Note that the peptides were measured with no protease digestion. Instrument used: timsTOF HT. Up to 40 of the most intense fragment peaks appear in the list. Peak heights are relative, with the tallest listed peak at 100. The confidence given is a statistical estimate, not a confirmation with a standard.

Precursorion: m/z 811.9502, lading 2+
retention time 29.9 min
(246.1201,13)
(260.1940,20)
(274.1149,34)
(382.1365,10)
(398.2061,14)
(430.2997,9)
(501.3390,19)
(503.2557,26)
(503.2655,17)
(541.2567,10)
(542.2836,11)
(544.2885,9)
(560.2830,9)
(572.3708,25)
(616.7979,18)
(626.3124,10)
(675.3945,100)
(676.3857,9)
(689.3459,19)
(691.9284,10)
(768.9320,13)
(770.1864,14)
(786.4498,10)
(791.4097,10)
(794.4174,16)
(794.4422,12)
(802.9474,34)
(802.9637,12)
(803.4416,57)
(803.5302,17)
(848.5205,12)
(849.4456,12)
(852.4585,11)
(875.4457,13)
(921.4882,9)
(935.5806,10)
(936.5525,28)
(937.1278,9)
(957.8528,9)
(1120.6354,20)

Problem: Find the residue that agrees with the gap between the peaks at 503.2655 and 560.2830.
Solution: Difference 57.0175, in line with glycine (G) (residue mass 57.0215).

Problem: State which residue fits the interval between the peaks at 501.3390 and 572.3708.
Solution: gap=71.0318; residue=alanine (A); residue mass=71.0371

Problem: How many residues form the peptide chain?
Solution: 15 residues.

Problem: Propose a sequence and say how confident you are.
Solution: SWKTGQSYLAAGLLK
Confidence in the match: very strong, 99%

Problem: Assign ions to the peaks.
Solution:
260.1940 y2
430.2997 y4
501.3390 y5
572.3708 y6
848.5205 y8
1120.6354 y11
675.3945 y13 2+
274.1149 b2
503.2655 b4
560.2830 b5
616.7979 b12-H2O 2+
246.1201 a2
802.9474 p-H2O 2+
803.4416 p-NH3 2+

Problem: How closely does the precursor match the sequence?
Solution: We calculate m/z 811.9487, so the error is +1.9 ppm.

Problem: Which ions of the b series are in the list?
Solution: b2, b4 and b5.

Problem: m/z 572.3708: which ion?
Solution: The ion observed at m/z 572.3708 is y6. It represents the last 6 residues (AAGLLK), charge 1+.

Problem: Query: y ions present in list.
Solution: y2, y4, y5, y6, y8, y11 and y13.